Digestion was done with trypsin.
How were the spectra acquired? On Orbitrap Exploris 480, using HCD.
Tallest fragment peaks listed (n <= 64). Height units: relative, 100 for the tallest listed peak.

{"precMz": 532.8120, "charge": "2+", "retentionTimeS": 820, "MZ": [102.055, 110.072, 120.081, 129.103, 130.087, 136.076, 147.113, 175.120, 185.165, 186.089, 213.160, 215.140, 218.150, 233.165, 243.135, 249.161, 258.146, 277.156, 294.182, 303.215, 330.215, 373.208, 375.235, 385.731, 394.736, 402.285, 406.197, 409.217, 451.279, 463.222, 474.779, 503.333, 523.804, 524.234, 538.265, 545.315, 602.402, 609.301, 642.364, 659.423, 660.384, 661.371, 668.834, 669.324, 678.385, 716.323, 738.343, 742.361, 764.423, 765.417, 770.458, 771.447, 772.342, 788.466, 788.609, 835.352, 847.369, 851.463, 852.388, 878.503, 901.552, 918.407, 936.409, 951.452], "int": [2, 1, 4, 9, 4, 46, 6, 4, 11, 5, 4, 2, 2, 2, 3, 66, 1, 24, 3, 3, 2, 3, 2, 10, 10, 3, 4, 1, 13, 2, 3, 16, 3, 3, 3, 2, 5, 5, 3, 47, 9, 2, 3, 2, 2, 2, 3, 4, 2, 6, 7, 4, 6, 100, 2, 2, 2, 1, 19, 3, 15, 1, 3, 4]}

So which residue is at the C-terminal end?
Lysine, i.e. K.

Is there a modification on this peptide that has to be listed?
No modifications to list.

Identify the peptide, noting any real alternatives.
YLEGVTVRK (confidence 99%)

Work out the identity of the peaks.
* 102.055 = imm. E
* 129.103 = y1-H2O
* 130.087 = y1-NH3
* 136.076 = imm. Y
* 147.113 = y1
* 215.140 = int. LE-CO
* 243.135 = int. LE
* 249.161 = a2
* 258.146 = int. GVT
* 277.156 = b2
* 303.215 = y2
* 330.215 = y6²⁺
* 385.731 = y7-H2O²⁺
* 394.736 = y7²⁺
* 402.285 = y3
* 406.197 = b3
* 451.279 = y8²⁺
* 463.222 = b4
* 503.333 = y4
* 523.804 = p-H2O²⁺
* 602.402 = y5
* 659.423 = y6
* 770.458 = y7-H2O
* 788.466 = y7
* 901.552 = y8

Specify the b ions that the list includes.
b2, b3 and b4.

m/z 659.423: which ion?
mz=659.423; ion=y6; description=the last 6 residues (GVTVRK), charge 1+

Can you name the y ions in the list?
y1, y2, y3, y4, y5, y6, y7 and y8.

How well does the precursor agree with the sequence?
Theoretical m/z = 532.8086, thus error = +6.4 ppm.